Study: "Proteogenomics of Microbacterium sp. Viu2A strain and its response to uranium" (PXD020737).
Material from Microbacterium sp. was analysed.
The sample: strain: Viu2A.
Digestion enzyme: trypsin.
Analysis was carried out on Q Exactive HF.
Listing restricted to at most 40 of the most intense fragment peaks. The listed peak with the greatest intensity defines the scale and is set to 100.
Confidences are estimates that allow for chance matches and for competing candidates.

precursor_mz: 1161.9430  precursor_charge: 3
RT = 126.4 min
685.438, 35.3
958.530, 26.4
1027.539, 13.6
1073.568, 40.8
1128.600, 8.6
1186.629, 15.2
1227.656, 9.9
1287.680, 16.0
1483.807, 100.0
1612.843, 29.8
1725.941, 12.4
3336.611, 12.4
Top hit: VNGDLKDLATTVTDTDVIEPVTIDSADGLNILR
Certainty: 0.90
Elemental formula: C149H251N39O56 | Intensity explained: 96% | Backbone bonds with an ion: 11 of 32 | Order not fixed by the main ion series: V1-T10, T13-V17, P20-V21, S25-D27, G28-R33
Fragment matches: 685.438 y_6, 958.530 y_9, 1073.568 y_10, 1186.629 y_11, 1287.680 y_12, 1483.807 y_14, 1612.843 y_15, 1725.941 y_16, 1027.539 b_10, 1128.600 b_11, 1227.656 b_12